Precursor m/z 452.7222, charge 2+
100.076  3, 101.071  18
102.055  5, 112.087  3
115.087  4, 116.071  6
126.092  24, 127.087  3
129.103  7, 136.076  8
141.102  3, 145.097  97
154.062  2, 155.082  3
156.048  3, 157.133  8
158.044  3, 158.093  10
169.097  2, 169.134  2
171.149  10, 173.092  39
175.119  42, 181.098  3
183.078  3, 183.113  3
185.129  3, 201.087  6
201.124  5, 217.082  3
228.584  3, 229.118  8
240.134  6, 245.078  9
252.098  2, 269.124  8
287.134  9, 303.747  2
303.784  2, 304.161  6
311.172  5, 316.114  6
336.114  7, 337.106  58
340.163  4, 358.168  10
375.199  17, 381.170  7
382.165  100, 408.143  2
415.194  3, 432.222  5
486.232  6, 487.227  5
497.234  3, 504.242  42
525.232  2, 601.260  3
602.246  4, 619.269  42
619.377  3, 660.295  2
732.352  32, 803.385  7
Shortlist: {"TALDEAER": "99%"}
Formula: C36H61N11O16
Theoretical neutral mass: 903.4298 Da
Bond coverage: 7 of 7
Source protein: Alpha-actinin, sarcomeric (Actn, P18091)
Protein positions: 527-534
Species: Drosophila melanogaster
What each peak is:
102.055 Imm-E
112.087 Imm-R-NH3
145.097 a2
155.082 b2-H2O
157.133 int. AL-CO
158.093 y1-NH3
173.092 b2
175.119 y1
183.078 int. EA-H2O
185.129 int. AL
201.087 int. EA
201.124 int. LD-CO
217.082 int. DE-CO
229.118 int. LD
245.078 int. DE
287.134 y2-NH3
304.161 y2
316.114 int. DEA
358.168 y3-NH3
375.199 y3
486.232 y4-H2O
504.242 y4
601.260 y5-H2O
602.246 y5-NH3
619.269 y5
732.352 y6
803.385 y7

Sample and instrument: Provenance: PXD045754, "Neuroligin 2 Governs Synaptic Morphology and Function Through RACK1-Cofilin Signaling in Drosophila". The sample was sourced from Drosophila melanogaster. Sample conditions: extract: affinity pull-down. Enzyme: trypsin. The instrument was Q Exactive, and the fragmentation method was HCD.